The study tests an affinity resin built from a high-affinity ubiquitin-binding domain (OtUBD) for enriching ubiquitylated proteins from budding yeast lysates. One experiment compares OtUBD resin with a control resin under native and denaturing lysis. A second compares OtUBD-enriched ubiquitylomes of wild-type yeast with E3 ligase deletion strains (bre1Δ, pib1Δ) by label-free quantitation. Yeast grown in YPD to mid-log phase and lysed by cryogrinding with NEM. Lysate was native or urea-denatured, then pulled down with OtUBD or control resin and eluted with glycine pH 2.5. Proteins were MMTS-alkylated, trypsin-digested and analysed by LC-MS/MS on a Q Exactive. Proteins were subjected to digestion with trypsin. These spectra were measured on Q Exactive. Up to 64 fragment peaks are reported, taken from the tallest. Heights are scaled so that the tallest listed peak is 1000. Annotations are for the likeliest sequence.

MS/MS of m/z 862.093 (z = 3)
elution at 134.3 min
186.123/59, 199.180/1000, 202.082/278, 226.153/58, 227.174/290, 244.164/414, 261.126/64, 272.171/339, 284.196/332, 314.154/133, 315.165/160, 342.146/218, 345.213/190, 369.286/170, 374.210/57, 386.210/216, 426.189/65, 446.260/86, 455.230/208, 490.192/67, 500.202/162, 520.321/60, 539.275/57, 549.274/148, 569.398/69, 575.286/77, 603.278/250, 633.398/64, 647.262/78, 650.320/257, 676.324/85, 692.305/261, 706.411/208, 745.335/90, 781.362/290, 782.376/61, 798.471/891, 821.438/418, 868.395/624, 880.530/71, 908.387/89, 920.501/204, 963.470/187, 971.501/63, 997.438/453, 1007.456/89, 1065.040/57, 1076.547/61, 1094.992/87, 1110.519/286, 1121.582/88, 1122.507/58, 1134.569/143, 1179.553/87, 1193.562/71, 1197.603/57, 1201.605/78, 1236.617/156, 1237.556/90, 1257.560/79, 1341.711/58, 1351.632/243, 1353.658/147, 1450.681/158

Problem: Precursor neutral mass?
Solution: Multiplying (m/z − 1.00728) by 3 gives a neutral mass of 2583.257 Da.

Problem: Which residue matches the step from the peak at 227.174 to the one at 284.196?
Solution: Observed 57.022, residue mass 57.021, matched to glycine (G).

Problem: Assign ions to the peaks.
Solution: 199.180 a(2), 226.153 y(2)-18, 227.174 b(2), 244.164 y(2), 284.196 b(3), 345.213 y(3), 446.260 y(4), 676.324 y(12)(2+), 706.411 y(6), 821.438 y(7), 920.501 y(8), 971.501 b(9), 1121.582 y(10), 1134.569 b(10), 1179.553 y(21)(2+), 1236.617 y(11), 1351.632 y(12)

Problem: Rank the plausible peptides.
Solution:
- IIGLSEDKDYVDDSNVDFLTTPK [firm]